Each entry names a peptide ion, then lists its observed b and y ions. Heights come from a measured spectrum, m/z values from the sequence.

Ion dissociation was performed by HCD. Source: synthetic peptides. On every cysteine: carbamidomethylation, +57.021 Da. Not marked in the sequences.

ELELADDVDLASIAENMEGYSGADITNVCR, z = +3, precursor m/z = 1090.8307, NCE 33
* 175.119 -> 23 y1,
* 243.134 -> 32 b2,
* 335.150 -> 39 y2,
* 372.177 -> 31 b3,
* 434.218 -> 10 y3,
* 548.261 -> 24 y4,
* 556.298 -> 7 b5,
* 649.309 -> 56 y5,
* 671.325 -> 8 b6,
* 762.393 -> 46 y6,
* 786.352 -> 12 b7,
* 877.420 -> 46 y7,
* 948.457 -> 18 y8,
* 1000.446 -> 15 y18++,
* 1000.447 -> 15 b9,
* 1005.478 -> 79 y9,
* 1092.510 -> 100 y10,
* 1184.568 -> 12 b11,
* 1255.574 -> 25 y11,
* 1312.595 -> 72 y12,
* 1441.638 -> 25 y13,
* 1572.678 -> 12 y14,
* 1686.721 -> 8 y15

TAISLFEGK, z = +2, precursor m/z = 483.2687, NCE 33
* 147.113 -> 15 y1,
* 173.092 -> 68 b2,
* 204.134 -> 37 y2,
* 286.176 -> 4 b3,
* 333.177 -> 31 y3,
* 373.208 -> 1 b4,
* 480.245 -> 47 y4,
* 593.329 -> 26 y5,
* 680.361 -> 100 y6,
* 793.445 -> 58 y7,
* 864.483 -> 8 y8

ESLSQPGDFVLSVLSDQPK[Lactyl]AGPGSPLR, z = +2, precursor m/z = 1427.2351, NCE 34
* 175.119 -> 11 y1,
* 217.082 -> 8 b2,
* 288.203 -> 2 y2,
* 330.166 -> 8 b3,
* 385.256 -> 21 y3,
* 472.288 -> 5 y4,
* 529.309 -> 3 y5,
* 545.257 -> 6 b5,
* 626.362 -> 29 y6,
* 683.383 -> 66 y7,
* 699.331 -> 2 b7,
* 754.421 -> 30 y8,
* 797.433 -> 13 y15++,
* 814.358 -> 2 b8,
* 954.537 -> 7 y9,
* 961.426 -> 4 b9,
* 1051.589 -> 100 y10,
* 1060.495 -> 6 b10,
* 1155.110 -> 4 y22++,
* 1173.579 -> 2 b11,
* 1179.648 -> 72 y11,
* 1294.675 -> 23 y12,
* 1381.707 -> 70 y13,
* 1494.791 -> 76 y14,
* 1593.859 -> 25 y15,
* 1680.891 -> 55 y16,
* 1793.976 -> 37 y17,
* 1893.044 -> 11 y18

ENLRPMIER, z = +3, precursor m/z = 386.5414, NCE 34
* 175.119 -> 100 y1,
* 304.162 -> 35 y2,
* 323.173 -> 17 y5++,
* 401.224 -> 36 y6++,
* 417.246 -> 60 y3,
* 457.766 -> 35 y7++,
* 514.787 -> 18 y8++,
* 548.286 -> 42 y4,
* 645.339 -> 88 y5,
* 854.455 -> 2 b7

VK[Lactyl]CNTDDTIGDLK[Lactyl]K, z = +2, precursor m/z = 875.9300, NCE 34
* 147.113 -> 34 y1,
* 300.192 -> 100 b2,
* 347.229 -> 82 y2,
* 460.313 -> 41 y3,
* 632.361 -> 78 y5,
* 745.445 -> 21 y6,
* 961.520 -> 40 y8,
* 1076.547 -> 32 y9,
* 1291.638 -> 44 y11

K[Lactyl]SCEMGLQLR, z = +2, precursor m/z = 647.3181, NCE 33
* 175.119 -> 82 y1,
* 288.155 -> 39 b2,
* 288.203 -> 25 y2,
* 416.262 -> 28 y3,
* 529.346 -> 12 y4,
* 586.367 -> 92 y5,
* 717.408 -> 100 y6,
* 846.450 -> 76 y7

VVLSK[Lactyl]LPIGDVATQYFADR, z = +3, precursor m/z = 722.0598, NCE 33
* 175.119 -> 52 y1,
* 199.144 -> 51 b2,
* 254.629 -> 3 y4++,
* 290.146 -> 11 y2,
* 300.192 -> 5 b5++,
* 312.228 -> 15 b3,
* 356.734 -> 2 b6++,
* 361.183 -> 27 y3,
* 399.260 -> 6 b4,
* 405.260 -> 8 b7++,
* 450.714 -> 3 y7++,
* 461.802 -> 3 b8++,
* 508.251 -> 55 y4,
* 597.361 -> 1 b11++,
* 599.376 -> 33 b5,
* 671.315 -> 100 y5,
* 678.333 -> 1 y12++,
* 712.460 -> 56 b6,
* 726.859 -> 8 y13++,
* 783.402 -> 5 y14++,
* 799.373 -> 49 y6,
* 809.513 -> 6 b7,
* 883.460 -> 5 y15++,
* 900.421 -> 97 y7,
* 922.597 -> 4 b8,
* 971.458 -> 92 y8,
* 979.619 -> 2 b9,
* 1070.526 -> 19 y9,
* 1094.646 -> 20 b10,
* 1185.553 -> 11 y10,
* 1193.714 -> 3 b11,
* 1242.575 -> 57 y11,
* 1355.659 -> 8 y12,
* 1452.712 -> 23 y13,
* 1565.796 -> 2 y14